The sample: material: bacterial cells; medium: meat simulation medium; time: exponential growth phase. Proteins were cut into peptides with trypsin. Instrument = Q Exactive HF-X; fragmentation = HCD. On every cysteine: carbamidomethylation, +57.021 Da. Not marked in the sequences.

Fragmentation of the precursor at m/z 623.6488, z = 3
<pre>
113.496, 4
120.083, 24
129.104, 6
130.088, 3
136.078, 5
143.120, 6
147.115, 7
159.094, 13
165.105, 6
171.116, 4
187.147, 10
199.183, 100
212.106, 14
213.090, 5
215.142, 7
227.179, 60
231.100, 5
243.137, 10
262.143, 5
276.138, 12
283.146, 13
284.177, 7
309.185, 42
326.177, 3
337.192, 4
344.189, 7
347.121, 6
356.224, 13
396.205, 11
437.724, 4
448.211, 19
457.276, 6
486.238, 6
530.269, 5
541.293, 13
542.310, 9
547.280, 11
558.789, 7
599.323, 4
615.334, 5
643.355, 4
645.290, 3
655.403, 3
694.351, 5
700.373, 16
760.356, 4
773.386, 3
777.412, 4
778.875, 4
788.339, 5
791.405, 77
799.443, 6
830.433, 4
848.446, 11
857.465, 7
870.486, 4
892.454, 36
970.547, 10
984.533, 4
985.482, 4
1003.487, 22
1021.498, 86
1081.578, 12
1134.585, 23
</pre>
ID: WCAAEGLPNAVTLSDHK (confidence 90%)
PTMs: only the fixed ones
Chemical formula: C81H125N23O26S
Theoretical neutral mass: 1867.8887 Da
Protein's organism: Brochothrix thermosphacta
Observed mass: 1867.925 Da
Annotated peaks: y1-H2O (129.104), y1-NH3 (130.088), y1 (147.115), imm(W) (159.094), y2 (284.177), b2 (347.121), y4 (486.238), y10^2+ (541.293), y5 (599.323), y6 (700.373), y7 (799.443), y8 (870.486), y9 (984.533), y10 (1081.578)